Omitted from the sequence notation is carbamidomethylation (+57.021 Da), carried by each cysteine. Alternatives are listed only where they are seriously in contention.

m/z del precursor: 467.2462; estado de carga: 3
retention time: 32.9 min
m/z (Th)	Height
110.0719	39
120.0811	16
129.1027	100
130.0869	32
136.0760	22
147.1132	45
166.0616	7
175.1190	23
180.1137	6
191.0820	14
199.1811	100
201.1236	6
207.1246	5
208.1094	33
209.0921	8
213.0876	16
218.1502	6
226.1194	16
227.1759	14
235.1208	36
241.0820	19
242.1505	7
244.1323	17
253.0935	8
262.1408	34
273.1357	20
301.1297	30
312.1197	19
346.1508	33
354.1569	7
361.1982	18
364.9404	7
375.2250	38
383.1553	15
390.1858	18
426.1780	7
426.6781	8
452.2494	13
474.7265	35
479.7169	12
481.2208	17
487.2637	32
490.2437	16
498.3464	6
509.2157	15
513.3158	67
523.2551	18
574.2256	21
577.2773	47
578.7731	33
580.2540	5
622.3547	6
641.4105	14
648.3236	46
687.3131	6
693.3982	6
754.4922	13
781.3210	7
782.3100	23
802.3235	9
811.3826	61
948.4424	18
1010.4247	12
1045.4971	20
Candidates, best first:
* LIQPHYASDLDK [0.99]
Modified residues: none
Calculated mass: 1398.7143 Da
Intensity explained: 58%
Protein match: Angiotensinogen (AGT, P01019)
Location: 335-346
Observed mass: 1398.717 Da
Fragment assignments:
- 110.0719: H immonium
- 129.1027: y1-H2O
- 130.0869: y1-NH3
- 136.0760: Y immonium
- 147.1132: y1
- 199.1811: a2
- 207.1246: PH-CO internal
- 226.1194: QP internal
- 227.1759: b2
- 235.1208: PH internal
- 242.1505: IQ internal
- 244.1323: y2-H2O
- 262.1408: y2
- 273.1357: HY-CO internal
- 301.1297: HY internal
- 375.2250: y3
- 474.7265: y8^2+
- 523.2551: y9^2+
- 577.2773: y5
- 578.7731: y10-NH3^2+
- 648.3236: y6
- 811.3826: y7
- 948.4424: y8
- 1045.4971: y9

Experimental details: Sample species: Homo sapiens. The fragmentation method was HCD.